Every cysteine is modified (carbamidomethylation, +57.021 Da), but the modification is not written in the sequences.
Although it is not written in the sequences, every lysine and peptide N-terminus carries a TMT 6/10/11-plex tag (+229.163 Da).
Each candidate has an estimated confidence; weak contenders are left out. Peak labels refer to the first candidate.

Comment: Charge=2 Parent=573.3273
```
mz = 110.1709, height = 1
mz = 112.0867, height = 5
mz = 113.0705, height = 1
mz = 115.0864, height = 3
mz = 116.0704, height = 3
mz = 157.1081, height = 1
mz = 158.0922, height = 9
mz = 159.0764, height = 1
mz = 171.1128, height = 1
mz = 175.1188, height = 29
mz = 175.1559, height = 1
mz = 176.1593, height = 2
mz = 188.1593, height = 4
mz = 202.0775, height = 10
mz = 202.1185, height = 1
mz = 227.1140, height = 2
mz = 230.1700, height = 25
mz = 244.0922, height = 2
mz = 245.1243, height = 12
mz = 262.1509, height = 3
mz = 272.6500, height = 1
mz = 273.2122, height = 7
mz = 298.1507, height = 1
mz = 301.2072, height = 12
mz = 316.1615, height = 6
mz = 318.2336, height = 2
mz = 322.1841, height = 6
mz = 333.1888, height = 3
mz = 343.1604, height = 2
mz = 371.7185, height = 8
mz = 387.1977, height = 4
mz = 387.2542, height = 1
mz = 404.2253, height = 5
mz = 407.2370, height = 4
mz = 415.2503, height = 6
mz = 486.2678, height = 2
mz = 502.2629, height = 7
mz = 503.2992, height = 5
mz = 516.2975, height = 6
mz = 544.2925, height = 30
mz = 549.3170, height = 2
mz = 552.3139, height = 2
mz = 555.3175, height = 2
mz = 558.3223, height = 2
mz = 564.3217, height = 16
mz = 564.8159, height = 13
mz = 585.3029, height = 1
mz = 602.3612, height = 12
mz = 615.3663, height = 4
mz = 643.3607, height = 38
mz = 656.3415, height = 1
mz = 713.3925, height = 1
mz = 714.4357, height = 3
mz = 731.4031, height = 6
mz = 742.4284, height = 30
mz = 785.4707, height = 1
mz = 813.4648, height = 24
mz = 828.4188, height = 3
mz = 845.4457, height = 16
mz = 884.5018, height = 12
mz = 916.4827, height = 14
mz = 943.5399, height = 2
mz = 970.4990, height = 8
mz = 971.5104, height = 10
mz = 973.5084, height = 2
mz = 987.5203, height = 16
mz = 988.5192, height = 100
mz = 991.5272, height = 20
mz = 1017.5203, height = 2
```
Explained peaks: y1 (175.1188) | y2 (262.1509) | y3 (333.1888) | y4 (404.2253) | y6 (602.3612) | y7 (731.4031) | y8 (845.4457) | b1 (301.2072) | b2 (415.2503) | b3 (544.2925) | b4 (643.3607) | b5 (742.4284) | b6 (813.4648) | b7 (884.5018) | y1-18 (157.1081) | y1-17 (158.0922) | y2-17 (245.1243) | y3-17 (316.1615) | y4-17 (387.1977) | y5-17 (486.2678) | y7-18 (713.3925) | y8-17 (828.4188) | a1 (273.2122) | a2 (387.2542) | a3 (516.2975) | a4 (615.3663) | a5 (714.4357) | a6 (785.4707) | p-18^2+ (564.3217) | p-17^2+ (564.8159) | internal-AS (159.0764) | internal-VA (171.1128) | internal-NE (244.0922) | internal-NEV (343.1604) | imm(R-17) (112.0867) | intact tag (230.1700)
Call: ANEVVAASR - 99%
Formula: C45[13C]4H85N14[15N]O16 | Share of listed intensity explained: 59% | Bonds covered: 8 of 8 | Order not shown by the fragments: none

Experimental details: Sample species: Chryseobacterium sp. P567. Conditions of this sample: strain: WX1; material: cells; time: 24 h; medium: doxycycline degradation medium. The proteins were cleaved with trypsin. Spectra were recorded on Orbitrap Exploris 480 using HCD fragmentation.